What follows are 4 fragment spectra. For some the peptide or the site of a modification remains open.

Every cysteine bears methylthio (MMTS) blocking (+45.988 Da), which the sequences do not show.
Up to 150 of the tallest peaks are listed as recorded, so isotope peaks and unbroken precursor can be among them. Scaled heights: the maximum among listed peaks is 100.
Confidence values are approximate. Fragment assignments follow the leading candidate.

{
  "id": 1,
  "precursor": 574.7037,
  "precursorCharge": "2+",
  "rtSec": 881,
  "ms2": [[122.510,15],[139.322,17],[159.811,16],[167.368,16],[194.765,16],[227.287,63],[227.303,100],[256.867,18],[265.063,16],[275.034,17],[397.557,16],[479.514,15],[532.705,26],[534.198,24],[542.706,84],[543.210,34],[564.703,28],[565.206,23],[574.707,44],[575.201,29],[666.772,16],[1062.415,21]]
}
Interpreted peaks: nothing assigned
Sequence: no confident match

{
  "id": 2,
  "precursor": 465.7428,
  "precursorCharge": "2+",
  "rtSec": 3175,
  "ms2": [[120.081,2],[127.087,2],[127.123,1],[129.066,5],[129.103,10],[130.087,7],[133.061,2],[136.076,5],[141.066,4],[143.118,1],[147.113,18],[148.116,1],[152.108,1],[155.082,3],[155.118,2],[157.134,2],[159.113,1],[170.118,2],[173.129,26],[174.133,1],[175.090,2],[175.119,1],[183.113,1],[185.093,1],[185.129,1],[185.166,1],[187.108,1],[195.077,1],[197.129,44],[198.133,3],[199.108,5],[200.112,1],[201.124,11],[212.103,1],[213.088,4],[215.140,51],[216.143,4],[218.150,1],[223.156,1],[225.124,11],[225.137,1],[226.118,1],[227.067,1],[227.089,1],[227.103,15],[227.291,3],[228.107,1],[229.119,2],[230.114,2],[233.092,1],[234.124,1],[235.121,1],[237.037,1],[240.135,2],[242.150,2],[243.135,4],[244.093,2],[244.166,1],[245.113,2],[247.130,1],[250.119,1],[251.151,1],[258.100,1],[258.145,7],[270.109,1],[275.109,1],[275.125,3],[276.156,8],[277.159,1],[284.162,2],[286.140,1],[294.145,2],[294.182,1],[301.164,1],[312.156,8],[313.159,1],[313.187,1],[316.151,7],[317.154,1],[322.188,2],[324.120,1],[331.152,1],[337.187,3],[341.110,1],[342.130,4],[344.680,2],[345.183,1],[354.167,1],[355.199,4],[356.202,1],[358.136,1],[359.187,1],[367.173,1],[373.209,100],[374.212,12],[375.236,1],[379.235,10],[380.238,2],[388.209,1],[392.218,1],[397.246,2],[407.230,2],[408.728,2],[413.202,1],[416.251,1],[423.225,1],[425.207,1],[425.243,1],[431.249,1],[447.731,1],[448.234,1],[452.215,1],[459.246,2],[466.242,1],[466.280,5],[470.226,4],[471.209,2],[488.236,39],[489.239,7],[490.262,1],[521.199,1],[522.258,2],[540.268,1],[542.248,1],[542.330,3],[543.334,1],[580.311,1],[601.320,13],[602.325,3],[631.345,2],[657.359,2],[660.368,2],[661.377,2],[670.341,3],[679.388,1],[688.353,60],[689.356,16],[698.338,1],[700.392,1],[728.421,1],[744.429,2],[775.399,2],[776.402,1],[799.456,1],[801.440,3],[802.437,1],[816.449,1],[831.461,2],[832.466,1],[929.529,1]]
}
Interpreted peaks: y1 (147.113); y2 (276.156); y3 (373.209); y4 (488.236); y5 (601.320); y5²⁺ (301.164); y6 (688.353); y6²⁺ (344.680); y7 (801.440); b2 (243.135); y1-H2O (129.103); y1-NH3 (130.087); y2-H2O (258.145); y3-H2O (355.199); y4-H2O (470.226); y4-NH3 (471.209); y6-H2O (670.341); y7-H2O²⁺ (392.218); b2-H2O (225.124); b3-H2O (312.156); b4-H2O (425.243); b5-H2O (540.268); a2 (215.140); int(LS-CO) (173.129); int(LS-H2O) (183.113); int(DP-CO) (185.093); int(PE-CO) (199.108); int(LS) (201.124); int(DP) (213.088); int(PE) (227.103); int(LD) (229.119); int(SLD) (316.151); int(DPE-H2O) (324.120); int(DPE) (342.130); int(SLDP) (413.202); y1 iso1 (148.116); int(LS-CO) iso1 (174.133); int(PE-CO) iso1 (200.112); a2 iso1 (216.143); int(PE) iso1 (228.107); y2 iso1 (277.159); b3-H2O iso1 (313.159); int(SLD) iso1 (317.154); y6²⁺ iso1 (345.183); y3-H2O iso1 (356.202); y3 iso1 (374.212); y4 iso1 (489.239); y5 iso1 (602.325); y6 iso1 (689.356); y7 iso1 (802.437)
Sequence: ELSLDPEK
Certainty: 99%
Modifications: none
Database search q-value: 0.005

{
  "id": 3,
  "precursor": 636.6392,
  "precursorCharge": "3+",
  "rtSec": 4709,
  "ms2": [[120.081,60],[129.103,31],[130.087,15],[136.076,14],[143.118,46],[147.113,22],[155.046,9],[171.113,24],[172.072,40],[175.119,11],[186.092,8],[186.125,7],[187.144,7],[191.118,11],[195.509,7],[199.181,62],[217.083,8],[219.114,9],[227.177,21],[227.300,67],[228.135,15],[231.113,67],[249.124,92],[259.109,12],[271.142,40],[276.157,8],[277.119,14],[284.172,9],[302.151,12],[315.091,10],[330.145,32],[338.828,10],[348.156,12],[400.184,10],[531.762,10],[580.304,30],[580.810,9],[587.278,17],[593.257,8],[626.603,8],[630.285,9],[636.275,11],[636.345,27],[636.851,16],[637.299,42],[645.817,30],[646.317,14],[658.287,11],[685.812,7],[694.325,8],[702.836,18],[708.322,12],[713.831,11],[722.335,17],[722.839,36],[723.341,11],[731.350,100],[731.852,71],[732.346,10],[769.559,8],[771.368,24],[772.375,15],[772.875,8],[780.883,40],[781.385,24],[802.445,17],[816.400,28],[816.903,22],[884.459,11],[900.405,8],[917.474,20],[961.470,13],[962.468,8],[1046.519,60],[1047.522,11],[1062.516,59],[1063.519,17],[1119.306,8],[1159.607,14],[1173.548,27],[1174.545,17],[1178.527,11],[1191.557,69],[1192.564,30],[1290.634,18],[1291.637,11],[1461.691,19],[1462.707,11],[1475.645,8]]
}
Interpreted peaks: nothing assigned
Sequence: unknown

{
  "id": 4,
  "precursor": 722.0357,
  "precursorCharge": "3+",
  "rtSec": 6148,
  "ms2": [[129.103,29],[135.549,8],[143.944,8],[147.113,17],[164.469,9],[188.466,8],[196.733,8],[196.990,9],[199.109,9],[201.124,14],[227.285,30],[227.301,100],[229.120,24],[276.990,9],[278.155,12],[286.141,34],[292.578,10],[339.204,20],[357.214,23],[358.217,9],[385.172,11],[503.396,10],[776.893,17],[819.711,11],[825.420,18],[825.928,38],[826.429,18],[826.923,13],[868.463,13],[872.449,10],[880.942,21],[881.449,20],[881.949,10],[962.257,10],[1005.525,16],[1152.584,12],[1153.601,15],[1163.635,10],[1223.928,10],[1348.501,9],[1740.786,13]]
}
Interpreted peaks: nothing assigned
Sequence: no peptide assigned

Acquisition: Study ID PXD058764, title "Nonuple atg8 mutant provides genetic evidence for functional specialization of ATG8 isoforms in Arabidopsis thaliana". In terms of species, the sample is from Arabidopsis thaliana. Conditions of this sample: strain: Col-0; material: seedlings, 7-day-old; extract: streptavidin pull-down of biotinylated proteins, on-bead trypsin digest. Proteins were digested with trypsin. Tandem mass spectra were obtained on Orbitrap Exploris 480 by means of HCD fragmentation.